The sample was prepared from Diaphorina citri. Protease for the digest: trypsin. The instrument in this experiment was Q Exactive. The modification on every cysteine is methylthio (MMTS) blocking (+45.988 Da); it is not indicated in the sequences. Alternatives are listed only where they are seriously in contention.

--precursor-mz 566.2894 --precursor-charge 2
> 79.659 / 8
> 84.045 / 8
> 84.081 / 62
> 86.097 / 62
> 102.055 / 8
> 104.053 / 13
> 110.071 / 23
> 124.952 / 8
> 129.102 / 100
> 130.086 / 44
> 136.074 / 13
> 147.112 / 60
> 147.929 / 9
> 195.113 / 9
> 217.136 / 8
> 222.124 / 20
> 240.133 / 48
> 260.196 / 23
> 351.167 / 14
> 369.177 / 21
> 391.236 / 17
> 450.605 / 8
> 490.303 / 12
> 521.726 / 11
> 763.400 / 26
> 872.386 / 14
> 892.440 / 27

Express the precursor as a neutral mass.
1130.564 Da, calculated as (m/z − 1.00728) × 2.

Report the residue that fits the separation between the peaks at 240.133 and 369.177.
The two peaks differ by 129.044; this matches glutamate (E), residue mass 129.043.

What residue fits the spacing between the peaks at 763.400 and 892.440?
Observed difference: 129.040. Matching residue: glutamate (E). Residue mass: 129.043.

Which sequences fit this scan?
#1 [Gln->pyro-Glu]-QKEGSEVMIK | very high, 99%

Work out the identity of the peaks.
84.05 [a1], 84.08 [immonium K-NH3], 86.10 [immonium L/I], 102.06 [immonium E], 104.05 [immonium M], 129.10 [y1-H2O], 130.09 [y1-NH3], 147.11 [y1], 222.12 [b2-H2O], 240.13 [b2], 260.20 [y2], 351.17 [b3-H2O], 369.18 [b3], 391.24 [y3], 490.30 [y4], 763.40 [y7], 872.39 [b8], 892.44 [y8]

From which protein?
Chemosensory protein 4 (CSP4, A0A7T3R153), residues 106 to 115.

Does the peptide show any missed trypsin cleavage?
1: after K2.

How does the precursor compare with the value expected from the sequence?
Since the calculated m/z is 566.2894, the error works out to +0.1 ppm.